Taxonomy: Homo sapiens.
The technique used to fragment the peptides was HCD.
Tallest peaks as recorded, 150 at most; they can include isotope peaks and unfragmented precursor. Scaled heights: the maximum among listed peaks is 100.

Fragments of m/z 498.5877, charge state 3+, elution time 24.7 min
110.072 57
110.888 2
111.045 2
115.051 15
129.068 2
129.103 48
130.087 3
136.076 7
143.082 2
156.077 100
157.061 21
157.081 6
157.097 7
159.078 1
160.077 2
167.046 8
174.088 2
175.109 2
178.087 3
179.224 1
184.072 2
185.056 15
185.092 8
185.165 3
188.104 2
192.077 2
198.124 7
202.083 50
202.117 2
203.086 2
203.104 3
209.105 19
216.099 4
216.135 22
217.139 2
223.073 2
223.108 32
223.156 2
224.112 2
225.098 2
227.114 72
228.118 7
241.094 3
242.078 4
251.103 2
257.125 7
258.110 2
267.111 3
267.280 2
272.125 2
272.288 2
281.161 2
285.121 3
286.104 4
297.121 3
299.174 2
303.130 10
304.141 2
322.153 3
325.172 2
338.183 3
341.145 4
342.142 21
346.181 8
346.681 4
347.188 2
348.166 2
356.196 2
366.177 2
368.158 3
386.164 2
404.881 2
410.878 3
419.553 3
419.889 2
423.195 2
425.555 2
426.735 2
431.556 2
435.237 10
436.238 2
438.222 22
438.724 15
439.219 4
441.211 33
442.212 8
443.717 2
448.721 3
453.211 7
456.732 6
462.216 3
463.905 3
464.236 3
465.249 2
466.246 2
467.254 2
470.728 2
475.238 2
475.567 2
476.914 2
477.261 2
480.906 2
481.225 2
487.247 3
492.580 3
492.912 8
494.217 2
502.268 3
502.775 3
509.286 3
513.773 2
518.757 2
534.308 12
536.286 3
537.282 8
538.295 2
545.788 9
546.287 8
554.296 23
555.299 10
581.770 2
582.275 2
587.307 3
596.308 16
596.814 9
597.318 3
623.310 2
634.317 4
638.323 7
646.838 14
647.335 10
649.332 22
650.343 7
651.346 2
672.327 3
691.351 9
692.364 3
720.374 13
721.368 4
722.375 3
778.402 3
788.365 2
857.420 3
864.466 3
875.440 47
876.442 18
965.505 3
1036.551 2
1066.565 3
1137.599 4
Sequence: SNTTSKPSHLVDAH, 0.99
PTMs: none
Elemental formula: C62H100N20O23
Calculated monoisotopic mass: 1492.7270 Da
Share of listed intensity explained: 70%
Cleavages seen: 11 of 13
Protein match: Histone-binding protein RBBP7 (RBBP7, Q16576)
Position in protein: 258-271
Taxon: Homo sapiens
Precursor neutral mass: 1492.741 Da
Fragment ions:
y1	156.077
y2	227.114
y3	342.142
y4	441.211
y5	554.296
y6	691.351
y6++	346.181
y8	875.440
y8++	438.222
y9++	502.268
y10++	545.788
y11++	596.308
y12++	646.838
y12+++	431.556
b2	202.083
b3	303.130
b9++	470.728
b12++	634.317
y2-H2O	209.105
y4-H2O	423.195
y5-H2O	536.286
y8-H2O	857.420
y10-NH3++	537.282
y11-H2O++	587.307
y12-NH3++	638.323
b2-H2O	184.072
b2-NH3	185.056
b3-H2O	285.121
b3-NH3	286.104
b4-H2O	386.164
b9-NH3++	462.216
b10-NH3++	518.757
a2	174.088
prec-H2O+++	492.580
prec-NH3+++	492.912
internal-PS-CO	157.097
internal-TT-CO	175.109
internal-PS	185.092
internal-NT-CO	188.104
internal-SK-H2O	198.124
internal-TT	203.104
internal-NT	216.099
internal-SK	216.135
internal-SH	225.098
internal-PSH-H2O	304.141
internal-PSH	322.153
internal-SHL	338.183
internal-PSHL	435.237
internal-HLVD	465.249
internal-PSHLV	534.308
internal-PSHLVD	649.332
immonium H	110.072
y1 13C	157.081
b2 13C	203.086
internal-SK 13C	217.139
y2 13C	228.118
y6++ 13C	346.681
internal-PSHL 13C	436.238
y8++ 13C	438.724
y4 13C	442.212
y9++ 13C	502.775
y10++ 13C	546.287
y5 13C	555.299
y11++ 13C	596.814
y11++ 13C2	597.318
y12++ 13C	647.335
y8 13C	876.442